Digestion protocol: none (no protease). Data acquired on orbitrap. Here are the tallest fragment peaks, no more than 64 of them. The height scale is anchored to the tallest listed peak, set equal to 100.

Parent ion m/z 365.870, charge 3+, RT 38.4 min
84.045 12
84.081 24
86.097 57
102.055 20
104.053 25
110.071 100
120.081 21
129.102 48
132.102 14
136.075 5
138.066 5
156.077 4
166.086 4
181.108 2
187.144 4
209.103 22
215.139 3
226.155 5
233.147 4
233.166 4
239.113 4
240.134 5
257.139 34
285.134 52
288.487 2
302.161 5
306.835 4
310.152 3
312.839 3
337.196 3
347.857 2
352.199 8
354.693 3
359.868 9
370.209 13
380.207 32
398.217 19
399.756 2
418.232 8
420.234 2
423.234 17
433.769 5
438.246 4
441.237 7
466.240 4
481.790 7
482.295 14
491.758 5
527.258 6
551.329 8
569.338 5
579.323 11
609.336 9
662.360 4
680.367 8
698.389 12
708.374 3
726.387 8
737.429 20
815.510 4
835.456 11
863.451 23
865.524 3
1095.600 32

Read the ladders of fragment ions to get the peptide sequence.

The precursor at m/z 365.870, charge 3+, has a neutral mass of 1094.588 Da.

The y ions, taken from the C-terminus, build up from water plus a proton (19.018):
y1 132.102: +113.084 = L/I
y2 233.147: +101.045 = T
y3 370.209: +137.062 = H
y4 441.237: +71.028 = A
y5 569.338: +128.101 = K
y6 698.389: +129.051 = E
Going from the last y ion to the whole peptide (MH+): 397.21 = residues left unassigned

The b ladder begins at 1.007 (a proton) and is read from the N-terminus:
b2 285.134: +284.127 = possibly F + H (order not shown)
b3 398.217: +113.083 = L/I
b4 527.258: +129.041 = E
b6 726.387: +199.129 = possibly A + K (order not shown)
b7 863.451: +137.064 = H
From the last b ion up to MH+ less water: 214.13 = possibly L/I + T (order not shown)

Putting the steps together: <gap 284.127>LEKAHTL. This is not a full sequence. I and L are not distinguished.

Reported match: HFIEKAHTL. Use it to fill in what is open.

- HF: calculated 284.127, observed 284.127
Total: 1094.587 Da calculated, 1094.588 Da from the precursor.

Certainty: 0.99
What each peak is:
* 84.045 = immonium E-H2O
* 84.081 = immonium K-NH3
* 86.097 = immonium L/I
* 102.055 = immonium E
* 110.071 = immonium H
* 120.081 = immonium F
* 132.102 = y1
* 181.108 = AH-CO internal
* 209.103 = AH internal
* 215.139 = y2-H2O
* 233.147 = y2
* 239.113 = HT internal
* 257.139 = a2
* 285.134 = b2
* 310.152 = AHT internal
* 337.196 = KAH internal
* 352.199 = y3-H2O
* 354.693 = b6-H2O 2+
* 359.868 = precursor-H2O 3+
* 370.209 = y3
* 380.207 = b3-H2O
* 398.217 = b3
* 423.234 = y4-H2O
* 438.246 = KAHT internal
* 441.237 = y4
* 466.240 = EKAH internal
* 527.258 = b4
* 551.329 = y5-H2O
* 569.338 = y5
* 680.367 = y6-H2O
* 698.389 = y6
* 708.374 = b6-H2O
* 726.387 = b6
* 835.456 = a7
* 863.451 = b7